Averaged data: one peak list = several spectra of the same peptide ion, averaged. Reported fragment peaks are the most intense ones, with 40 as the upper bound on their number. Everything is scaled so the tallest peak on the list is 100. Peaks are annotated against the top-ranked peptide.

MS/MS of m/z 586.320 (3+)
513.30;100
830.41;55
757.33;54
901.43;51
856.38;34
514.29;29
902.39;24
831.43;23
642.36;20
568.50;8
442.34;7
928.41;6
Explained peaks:
513.30	y4
642.36	y5 +E
830.41	y7 +ST
901.43	y8 +A
757.33	b7
856.38	b8 +V
514.29	y4 M+1
831.43	y7 M+1
902.39	y8 M+1
ID: KLEAEEGVASTEPIKR, strong, 90%
Mods: none
Elemental formula: C75H129N21O27
Share of listed intensity explained: 95%
Bonds covered: 5 of 15

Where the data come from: Origin (species): Zea mays. The spectra were recorded with HCD fragmentation. Expect fragment mass errors of up to 0.5 m/z.